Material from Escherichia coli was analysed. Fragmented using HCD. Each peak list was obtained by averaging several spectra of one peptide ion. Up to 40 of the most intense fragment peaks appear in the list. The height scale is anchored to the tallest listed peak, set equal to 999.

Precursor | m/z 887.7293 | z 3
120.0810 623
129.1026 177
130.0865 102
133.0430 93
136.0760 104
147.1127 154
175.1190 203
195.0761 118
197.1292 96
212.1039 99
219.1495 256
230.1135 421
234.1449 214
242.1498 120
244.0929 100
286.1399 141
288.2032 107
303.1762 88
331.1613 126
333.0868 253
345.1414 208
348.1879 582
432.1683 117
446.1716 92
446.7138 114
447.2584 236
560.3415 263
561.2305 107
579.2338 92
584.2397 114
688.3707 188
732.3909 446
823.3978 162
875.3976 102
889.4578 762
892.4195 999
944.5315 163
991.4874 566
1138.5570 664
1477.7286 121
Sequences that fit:
  TQDSFSVDDNGSGNVFVC[Carbamidomethyl]GDLVNSK, probability 99%
Molecular formula: C110H169N31O44S
Cleavages seen: 12 of 24
Order taken from the database: T1-Q2, F5-V15, G19-D20
Assignments:
m/z 120.08: imm. F
m/z 129.10: y1-H2O
m/z 130.09: y1-NH3
m/z 133.04: imm. C(cam)
m/z 147.11: y1
m/z 212.10: b2-H2O
m/z 230.11: b2
m/z 234.14: y2
m/z 244.09: internal QD
m/z 286.14: internal GDL
m/z 331.16: y3-NH3
m/z 333.09: internal C[Carbamidomethyl]GD
m/z 345.14: b3
m/z 348.19: y3
m/z 432.17: b4
m/z 446.17: internal C[Carbamidomethyl]GDL
m/z 446.71: y8++
m/z 447.26: y4
m/z 560.34: y5
m/z 561.23: b5-H2O
m/z 732.39: y7
m/z 875.40: y8-NH3
m/z 892.42: y8
m/z 991.49: y9
m/z 1138.56: y10